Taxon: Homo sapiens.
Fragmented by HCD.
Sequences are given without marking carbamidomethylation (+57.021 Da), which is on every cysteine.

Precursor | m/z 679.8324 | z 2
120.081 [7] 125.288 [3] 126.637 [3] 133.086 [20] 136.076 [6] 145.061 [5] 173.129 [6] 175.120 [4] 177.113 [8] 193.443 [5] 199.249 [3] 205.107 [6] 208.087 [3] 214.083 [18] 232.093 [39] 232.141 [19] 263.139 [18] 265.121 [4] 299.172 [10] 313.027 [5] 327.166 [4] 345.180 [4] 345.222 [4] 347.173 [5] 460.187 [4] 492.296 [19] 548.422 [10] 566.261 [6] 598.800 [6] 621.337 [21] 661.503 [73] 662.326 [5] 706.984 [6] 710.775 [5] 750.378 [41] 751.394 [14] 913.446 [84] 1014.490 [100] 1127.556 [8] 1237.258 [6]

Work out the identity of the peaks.
F immonium 120.081; Y immonium 136.076; b2 145.061; y1 175.120; b3-H2O 214.083; b3 232.093; y2 232.141; int(TY) 265.121; b4-H2O 327.166; b4 345.180; y3 345.222; y4 492.296; y10-H2O 2+ 598.800; y5 621.337; y6 750.378; y7 913.446; y8 1014.490

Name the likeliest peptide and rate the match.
{"SGSLTYEEFLGR": "99%"}

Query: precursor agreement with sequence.
Against the calculated m/z of 679.8330, the error is -0.8 ppm.

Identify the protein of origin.
RING finger protein 141 (RNF141, Q8WVD5), residues 30 to 41.

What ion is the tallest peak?
m/z 1014.490 corresponds to y8, i.e. the last 8 residues (TYEEFLGR), charge 1+.

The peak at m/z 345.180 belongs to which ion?
Assignment for m/z 345.180: b4, i.e. the first 4 residues (SGSL), charge 1+.